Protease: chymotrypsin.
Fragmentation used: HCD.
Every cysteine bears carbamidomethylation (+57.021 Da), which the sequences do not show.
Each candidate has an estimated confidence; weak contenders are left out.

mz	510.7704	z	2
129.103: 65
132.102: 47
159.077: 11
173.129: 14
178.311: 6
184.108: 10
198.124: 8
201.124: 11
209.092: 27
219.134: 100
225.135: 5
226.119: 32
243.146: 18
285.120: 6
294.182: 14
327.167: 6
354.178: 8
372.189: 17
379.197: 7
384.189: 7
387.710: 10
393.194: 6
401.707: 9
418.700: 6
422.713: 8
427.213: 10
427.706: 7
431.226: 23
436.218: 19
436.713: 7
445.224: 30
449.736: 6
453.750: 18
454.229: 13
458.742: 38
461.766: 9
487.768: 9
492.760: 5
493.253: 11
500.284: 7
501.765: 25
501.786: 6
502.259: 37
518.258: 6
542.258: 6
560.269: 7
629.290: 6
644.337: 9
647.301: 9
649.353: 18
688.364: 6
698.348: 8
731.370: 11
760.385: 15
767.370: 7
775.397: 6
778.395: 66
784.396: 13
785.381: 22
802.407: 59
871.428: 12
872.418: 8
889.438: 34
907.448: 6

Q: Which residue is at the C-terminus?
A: That is leucine or isoleucine (L/I).

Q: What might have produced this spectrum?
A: NKEKGSSASL (confidence 0.99)

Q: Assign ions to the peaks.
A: y1 132.102; SA internal 159.077; y2-H2O 201.124; y2 219.134; b2-H2O 225.135; b2-NH3 226.119; b2 243.146; b3-H2O 354.178; b3 372.189; b8-NH3 2+ 393.194; b8 2+ 401.707; b9-H2O 2+ 436.218; b9-NH3 2+ 436.713; b9 2+ 445.224; y9 2+ 453.750; b4 500.284; p-H2O 2+ 501.765; p-NH3 2+ 502.259; b6 644.337; y7 649.353; b7 731.370; y8-H2O 760.385; y8 778.395; b8-H2O 784.396; b8-NH3 785.381; b8 802.407; b9-H2O 871.428; b9-NH3 872.418; b9 889.438